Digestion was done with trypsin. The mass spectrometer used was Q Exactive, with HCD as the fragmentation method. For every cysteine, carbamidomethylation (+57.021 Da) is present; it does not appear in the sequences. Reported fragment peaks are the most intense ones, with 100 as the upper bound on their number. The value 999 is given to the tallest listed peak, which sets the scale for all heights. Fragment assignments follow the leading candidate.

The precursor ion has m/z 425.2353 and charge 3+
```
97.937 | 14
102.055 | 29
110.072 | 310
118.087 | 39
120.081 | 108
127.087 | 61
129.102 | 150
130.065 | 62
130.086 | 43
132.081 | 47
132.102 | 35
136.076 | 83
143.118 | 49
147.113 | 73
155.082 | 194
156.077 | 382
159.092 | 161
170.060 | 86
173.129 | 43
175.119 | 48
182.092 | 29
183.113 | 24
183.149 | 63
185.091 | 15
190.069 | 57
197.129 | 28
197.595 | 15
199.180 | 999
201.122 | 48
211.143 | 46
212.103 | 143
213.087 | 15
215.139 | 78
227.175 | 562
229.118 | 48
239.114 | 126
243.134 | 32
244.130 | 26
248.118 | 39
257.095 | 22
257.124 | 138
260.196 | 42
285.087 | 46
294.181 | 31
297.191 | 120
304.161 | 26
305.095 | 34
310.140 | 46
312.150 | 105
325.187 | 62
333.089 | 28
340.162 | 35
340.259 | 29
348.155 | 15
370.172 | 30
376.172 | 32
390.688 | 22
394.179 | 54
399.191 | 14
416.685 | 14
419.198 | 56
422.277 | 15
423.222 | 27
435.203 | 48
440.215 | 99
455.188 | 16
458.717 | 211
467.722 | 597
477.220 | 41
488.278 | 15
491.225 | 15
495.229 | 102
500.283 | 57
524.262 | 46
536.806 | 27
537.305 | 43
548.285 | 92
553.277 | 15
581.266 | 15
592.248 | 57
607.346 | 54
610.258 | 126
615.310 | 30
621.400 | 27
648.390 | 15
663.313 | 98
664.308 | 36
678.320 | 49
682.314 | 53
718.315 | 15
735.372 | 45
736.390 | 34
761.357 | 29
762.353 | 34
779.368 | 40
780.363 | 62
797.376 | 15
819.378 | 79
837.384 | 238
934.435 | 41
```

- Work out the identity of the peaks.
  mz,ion
156.077,y1
257.124,y2
394.179,y3
197.595,y3++
495.229,y4
248.118,y4++
610.258,y5
780.363,y7
390.688,y7++
837.384,y8
419.198,y8++
934.435,y9
467.722,y9++
312.150,y9+++
524.262,y10++
227.175,b2
340.259,b3
239.114,y2-H2O
376.172,y3-H2O
477.220,y4-H2O
592.248,y5-H2O
762.353,y7-H2O
819.378,y8-H2O
458.717,y9-H2O++
500.283,b10-H2O++
199.180,a2
127.087,int(PG-CO)
155.082,int(PG)
183.149,int(LP-CO)
201.122,int(ID-CO)
211.143,int(LP)
212.103,int(PGG)
229.118,int(ID)
325.187,int(LPGG)
340.162,int(THT)
440.215,int(PGGID)
455.188,int(DTHT)
110.072,Imm-H

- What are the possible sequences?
  LILPGGIDTHTH, probability 0.99